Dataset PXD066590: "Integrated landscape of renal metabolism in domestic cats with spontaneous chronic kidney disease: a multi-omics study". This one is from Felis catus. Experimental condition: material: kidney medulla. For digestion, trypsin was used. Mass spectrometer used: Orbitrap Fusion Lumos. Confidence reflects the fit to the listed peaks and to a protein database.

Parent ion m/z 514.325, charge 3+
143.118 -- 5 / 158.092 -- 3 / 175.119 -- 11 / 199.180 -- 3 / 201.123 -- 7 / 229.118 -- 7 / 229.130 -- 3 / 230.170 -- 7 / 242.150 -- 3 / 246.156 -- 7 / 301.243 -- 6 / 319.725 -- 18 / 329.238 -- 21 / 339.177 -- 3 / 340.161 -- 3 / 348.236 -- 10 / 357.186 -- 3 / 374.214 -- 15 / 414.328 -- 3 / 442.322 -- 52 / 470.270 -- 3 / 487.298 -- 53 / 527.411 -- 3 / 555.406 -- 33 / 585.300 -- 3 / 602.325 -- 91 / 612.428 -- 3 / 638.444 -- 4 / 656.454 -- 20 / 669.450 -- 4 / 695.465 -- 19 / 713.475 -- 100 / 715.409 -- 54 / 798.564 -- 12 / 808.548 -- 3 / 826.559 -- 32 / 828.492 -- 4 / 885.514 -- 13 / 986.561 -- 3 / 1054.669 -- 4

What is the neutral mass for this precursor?
The calculation (m/z − 1.00728) × 3 returns 1539.953 Da.

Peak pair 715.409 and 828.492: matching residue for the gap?
Here the gap is 113.083, a match for leucine or isoleucine (L/I) with its residue mass of 113.084.

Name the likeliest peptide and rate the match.
(+229.16)-VLLTGLLDLQAR
Assignment confidence: 99%

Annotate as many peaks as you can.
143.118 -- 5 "?" / 158.092 -- 3 "y1-NH3" / 175.119 -- 11 "y1" / 199.180 -- 3 "?" / 201.123 -- 7 "int. LD-CO" / 229.118 -- 7 "int. LD" / 229.130 -- 3 "y2-NH3" / 230.170 -- 7 "tag ion" / 242.150 -- 3 "int. LQ" / 246.156 -- 7 "y2" / 301.243 -- 6 "a1" / 319.725 -- 18 "?" / 329.238 -- 21 "b1" / 339.177 -- 3 "?" / 340.161 -- 3 "?" / 348.236 -- 10 "?" / 357.186 -- 3 "y3-NH3" / 374.214 -- 15 "y3" / 414.328 -- 3 "a2" / 442.322 -- 52 "b2" / 470.270 -- 3 "y4-NH3" / 487.298 -- 53 "y4" / 527.411 -- 3 "a3" / 555.406 -- 33 "b3" / 585.300 -- 3 "y5-NH3" / 602.325 -- 91 "y5" / 612.428 -- 3 "?" / 638.444 -- 4 "b4-H2O" / 656.454 -- 20 "b4" / 669.450 -- 4 "?" / 695.465 -- 19 "b5-H2O" / 713.475 -- 100 "b5" / 715.409 -- 54 "y6" / 798.564 -- 12 "a6" / 808.548 -- 3 "b6-H2O" / 826.559 -- 32 "b6" / 828.492 -- 4 "y7" / 885.514 -- 13 "y8" / 986.561 -- 3 "y9" / 1054.669 -- 4 "b8"

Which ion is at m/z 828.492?
Ion: y7. m/z: 828.492. Corresponds to the last 7 residues (LLDLQAR), charge 1+.

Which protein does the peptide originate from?
4-aminobutyrate aminotransferase, mitochondrial (ABAT, A0ABI7WPM3), residues 414 to 425.